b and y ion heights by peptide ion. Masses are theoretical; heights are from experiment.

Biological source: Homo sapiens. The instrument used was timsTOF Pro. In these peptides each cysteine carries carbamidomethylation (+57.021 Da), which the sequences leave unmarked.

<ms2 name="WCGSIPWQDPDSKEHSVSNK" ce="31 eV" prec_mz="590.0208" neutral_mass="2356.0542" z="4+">
<mz_values>565.775 701.308 671.347 671.815 348.188 877.411 534.288 261.156 1015.517 614.302 1130.544 604.255 828.884 491.171 508.262 447.256 404.139 887.387 800.390 1227.596 347.117</mz_values>
<intensity_values>999 732 712 650 630 630 616 588 581 575 554 493 479 452 452 424 397 308 219 192 171</intensity_values>
<ion>"y(10)++" "b(6)+" "y(6)+" "y(12)++" "y(3)+" "y(15)++" "y(5)+" "y(2)+" "y(9)+" "y(11)++" "y(10)+" "b(5)+" "y(14)++" "b(4)+" "y(9)++" "y(4)+" "b(3)+" "b(7)+" "y(7)+" "y(11)+" "b(2)+"</ion>
</ms2>

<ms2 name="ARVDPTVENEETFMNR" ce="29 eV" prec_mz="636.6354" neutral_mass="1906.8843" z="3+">
<mz_values>668.318 739.410 567.271 868.452 640.341 797.361 434.730 370.208 289.162 671.318 744.852 320.674 620.794 733.833 442.241 982.495 926.404 556.273 420.202 463.705 1111.538 539.294 327.214 1169.489 520.727 1040.447</mz_values>
<intensity_values>999 879 772 740 671 620 504 435 426 421 421 402 389 375 361 356 351 338 328 314 287 268 264 259 120 92</intensity_values>
<ion>"y(5)+" "b(7)+" "y(4)+" "b(8)+" "b(6)+" "y(6)+" "b(8)++" "b(7)++" "y(2)+" "b(12)++" "b(13)++" "b(6)++" "b(11)++" "y(12)++" "b(4)+" "b(9)+" "y(7)+" "b(10)++" "y(3)+" "y(7)++" "b(10)+" "b(5)+" "b(3)+" "y(9)+" "y(8)++" "y(8)+"</ion>
</ms2>

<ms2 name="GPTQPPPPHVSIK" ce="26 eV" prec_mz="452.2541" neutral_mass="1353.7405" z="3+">
<mz_values>389.235 437.761 675.346 347.229 578.293 874.515 486.287 680.409 583.356 777.462</mz_values>
<intensity_values>999 859 685 652 636 611 570 503 438 363</intensity_values>
<ion>"y(7)++" "y(8)++" "b(7)+" "y(3)+" "b(6)+" "y(8)+" "y(9)++" "y(6)+" "y(5)+" "y(7)+"</ion>
</ms2>

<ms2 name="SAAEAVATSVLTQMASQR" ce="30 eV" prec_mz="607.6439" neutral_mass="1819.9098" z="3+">
<mz_values>411.200 461.247 230.114 592.287 360.677 529.262 560.793 467.742 1000.531 303.178 821.393 887.447 430.193 600.299 720.346 1033.546 934.477 359.156 390.210 788.378 1120.578 867.446</mz_values>
<intensity_values>999 949 838 776 757 689 627 620 577 552 546 416 403 403 403 397 372 360 341 341 323 217</intensity_values>
<ion>"y(7)++" "y(4)+" "b(3)+" "y(5)+" "y(6)++" "b(6)+" "y(10)++" "y(8)++" "b(11)+" "y(2)+" "y(7)+" "b(10)+" "b(5)+" "b(7)+" "y(6)+" "y(9)+" "y(8)+" "b(4)+" "y(3)+" "b(9)+" "y(10)+" "y(17)++"</ion>
</ms2>

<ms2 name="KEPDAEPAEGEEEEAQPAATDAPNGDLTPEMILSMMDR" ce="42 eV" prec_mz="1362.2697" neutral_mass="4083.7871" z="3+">
<mz_values>910.423 1133.485 1125.510 290.146 1173.542 945.942 1411.586 541.262 421.186 639.259 865.427 1273.090 1432.123 767.357 954.411 670.304 989.929 1222.563 1003.455 1053.979 752.343 1024.458 1337.611 967.437</mz_values>
<intensity_values>999 895 878 817 799 773 721 712 669 652 625 608 608 582 573 565 539 521 469 469 417 391 391 321</intensity_values>
<ion>"y(16)++" "b(22)++" "y(9)+" "y(2)+" "y(22)++" "y(17)++" "b(13)+" "b(5)+" "y(3)+" "y(5)+" "y(7)+" "y(24)++" "b(28)++" "b(7)+" "b(18)++" "b(6)+" "b(19)++" "y(10)+" "y(18)++" "y(19)++" "y(6)+" "b(10)+" "y(25)++" "b(9)+"</ion>
</ms2>

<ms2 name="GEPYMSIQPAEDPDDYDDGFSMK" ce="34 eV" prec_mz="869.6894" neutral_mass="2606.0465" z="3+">
<mz_values>702.767 578.228 851.333 778.344 906.403 481.700 645.253 802.807 1289.499 569.275 365.185 447.187 665.260 684.302 512.254 767.288 1015.420 962.392 915.362 799.329 1318.562 1003.455 1077.419</mz_values>
<intensity_values>999 615 541 474 442 439 397 362 304 285 272 259 253 234 224 208 170 157 154 128 99 96 61</intensity_values>
<ion>"y(12)++" "b(5)+" "y(15)++" "b(7)+" "b(8)+" "y(8)++" "y(11)++" "y(14)++" "y(11)+" "y(5)+" "y(3)+" "b(4)+" "b(6)+" "y(6)+" "y(4)+" "y(13)++" "y(18)++" "y(8)+" "y(16)++" "y(7)+" "b(12)+" "b(9)+" "y(9)+"</ion>
</ms2>

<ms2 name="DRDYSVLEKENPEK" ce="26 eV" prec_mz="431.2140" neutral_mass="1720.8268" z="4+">
<mz_values>276.155 487.251 637.258 849.410 550.226 736.326 744.389 873.431 616.294 387.162 986.515 493.761</mz_values>
<intensity_values>999 864 657 630 585 468 414 396 360 279 108 99</intensity_values>
<ion>"y(2)+" "y(4)+" "b(5)+" "b(7)+" "b(4)+" "b(6)+" "y(6)+" "y(7)+" "y(5)+" "b(3)+" "y(8)+" "y(8)++"</ion>
</ms2>

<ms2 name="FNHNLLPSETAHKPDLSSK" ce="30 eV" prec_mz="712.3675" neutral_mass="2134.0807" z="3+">
<mz_values>698.857 755.399 868.963 811.941 650.331 434.261 911.495 399.178 321.177 1083.579 774.436 745.381 626.305 646.341</mz_values>
<intensity_values>999 420 416 408 321 309 305 281 234 194 186 143 79 75</intensity_values>
<ion>"y(13)++" "y(14)++" "y(16)++" "y(15)++" "y(12)++" "y(4)+" "y(8)+" "b(3)+" "y(3)+" "y(10)+" "y(7)+" "b(13)++" "b(5)+" "y(6)+"</ion>
</ms2>

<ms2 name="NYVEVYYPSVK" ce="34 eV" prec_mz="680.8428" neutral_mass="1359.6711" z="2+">
<mz_values>855.461 756.393 430.266 605.293 246.181 278.114 377.182 984.504 1083.572 506.225 931.420 593.329</mz_values>
<intensity_values>999 922 873 566 552 517 503 433 433 384 363 217</intensity_values>
<ion>"y(7)+" "y(6)+" "y(4)+" "b(5)+" "y(2)+" "b(2)+" "b(3)+" "y(8)+" "y(9)+" "b(4)+" "b(7)+" "y(5)+"</ion>
</ms2>

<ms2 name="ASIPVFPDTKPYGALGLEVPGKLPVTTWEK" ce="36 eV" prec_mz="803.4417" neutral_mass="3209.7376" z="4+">
<mz_values>677.890 973.535 948.035 1373.710 860.451 628.356 1298.705 1078.094 742.411 272.160 468.282 827.464 1158.652 687.359 430.729 664.330 563.282 615.350 1255.704 579.830 276.155 763.398 827.430 369.213 487.271 779.419 1029.567 462.235 1653.921</mz_values>
<intensity_values>999 866 721 715 651 645 645 607 576 569 563 557 557 550 519 493 436 411 398 386 354 341 329 316 291 285 240 221 133</intensity_values>
<ion>"y(12)++" "y(8)+" "y(18)++" "b(13)+" "y(7)+" "y(11)++" "y(24)++" "y(20)++" "y(13)++" "b(3)+" "b(5)+" "y(15)++" "y(10)+" "b(13)++" "y(7)++" "y(5)+" "y(4)+" "b(6)+" "y(11)+" "y(10)++" "y(2)+" "y(6)+" "b(8)+" "b(4)+" "y(8)++" "b(15)++" "y(19)++" "y(3)+" "y(15)+"</ion>
</ms2>